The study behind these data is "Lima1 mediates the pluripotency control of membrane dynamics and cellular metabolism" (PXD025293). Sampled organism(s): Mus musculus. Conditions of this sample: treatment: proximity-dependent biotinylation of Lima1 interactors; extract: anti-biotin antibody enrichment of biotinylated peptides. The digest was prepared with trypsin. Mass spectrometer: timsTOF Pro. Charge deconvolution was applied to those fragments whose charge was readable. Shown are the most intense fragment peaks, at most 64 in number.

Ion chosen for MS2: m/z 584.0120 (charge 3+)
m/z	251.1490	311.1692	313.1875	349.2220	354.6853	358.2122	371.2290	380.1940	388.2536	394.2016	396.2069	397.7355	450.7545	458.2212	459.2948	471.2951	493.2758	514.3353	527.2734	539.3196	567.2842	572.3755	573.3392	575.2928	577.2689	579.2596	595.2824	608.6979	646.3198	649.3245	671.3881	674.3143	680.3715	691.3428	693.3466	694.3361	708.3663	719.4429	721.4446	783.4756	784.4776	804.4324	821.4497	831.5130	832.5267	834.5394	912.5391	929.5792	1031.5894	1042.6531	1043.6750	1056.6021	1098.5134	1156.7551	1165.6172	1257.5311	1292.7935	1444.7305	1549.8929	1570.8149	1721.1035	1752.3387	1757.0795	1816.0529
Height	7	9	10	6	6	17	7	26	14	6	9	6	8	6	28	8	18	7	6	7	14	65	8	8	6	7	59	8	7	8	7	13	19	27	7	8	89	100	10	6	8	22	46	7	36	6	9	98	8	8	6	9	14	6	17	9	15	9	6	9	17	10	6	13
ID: NTIEHLLPLFLAQLK 0.99
PTMs: none
Chemical formula: C83H136N20O21
Mass error: -2.7 ppm
Matched intensity: 70%
Bond coverage: 9 of 14
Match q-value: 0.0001
Observed mass: 1749.014 Da
Order taken from the database: N1-E4, Q13-K15
Ion assignments:
internal HL 251.1490
b3-H2O+ 311.1692
internal LAQ 313.1875
b6++ 354.6853
internal PLF 358.2122
y3-NH3+ 371.2290
internal IEH 380.1940
y3+ 388.2536
b8-H2O++ 450.7545
b4+ 458.2212
y4+ 459.2948
internal LPLF 471.2951
internal IEHL 493.2758
a5+ 567.2842
y5+ 572.3755
b5-H2O+ 577.2689
b5+ 595.2824
a6+ 680.3715
b6-NH3+ 691.3428
b6+ 708.3663
y6+ 719.4429
b7+ 821.4497
y7+ 832.5267
y8+ 929.5792
b9+ 1031.5894
y9+ 1042.6531
y11+ 1292.7935